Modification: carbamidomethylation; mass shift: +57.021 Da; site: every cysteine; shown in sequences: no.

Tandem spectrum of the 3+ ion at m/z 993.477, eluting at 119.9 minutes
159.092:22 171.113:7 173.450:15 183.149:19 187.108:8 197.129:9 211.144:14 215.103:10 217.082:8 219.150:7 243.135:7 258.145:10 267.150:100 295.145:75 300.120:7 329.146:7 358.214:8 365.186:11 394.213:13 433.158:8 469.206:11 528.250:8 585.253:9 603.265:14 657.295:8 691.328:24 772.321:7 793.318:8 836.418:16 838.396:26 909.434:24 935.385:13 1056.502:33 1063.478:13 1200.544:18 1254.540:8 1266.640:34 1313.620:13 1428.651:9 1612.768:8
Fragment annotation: y3 +SMK = 365.186; y4 +Y = 528.250; y5 +E = 657.295; y5^2 = 329.146; y6 +D = 772.321; y7 +Y = 935.385; y8 +K = 1063.478; y9 +H = 1200.544; y10 +I = 1313.620; y11 +D = 1428.651; y13 +AL = 1612.768; b2 +FF = 295.145; b3 +V = 394.213; a2 = 267.150; int(VA) = 171.113; int(DV-CO) = 187.108; int(DV) = 215.103; int(DT) = 217.082; int(DTTD) = 433.158
Best hit: FFVADTTDVIQEALDIHKYDEYSMK, probability 0.99
Elemental formula: C135H200N30O44S | Theoretical neutral mass: 2977.4055 Da | Share of listed intensity explained: 51% | Backbone bonds with an ion: 12 of 24 | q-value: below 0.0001 | Measured neutral mass: 2977.409 Da

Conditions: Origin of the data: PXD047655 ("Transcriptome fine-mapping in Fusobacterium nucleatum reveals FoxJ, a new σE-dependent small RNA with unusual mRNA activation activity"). The specimen is from Fusobacterium nucleatum subsp. nucleatum ATCC 23726. Sample details: strain: ATCC 23726; material: cells; genome: NZ_CP028109.1. Proteolysis: trypsin. Which instrument and fragmentation? Orbitrap Fusion and HCD.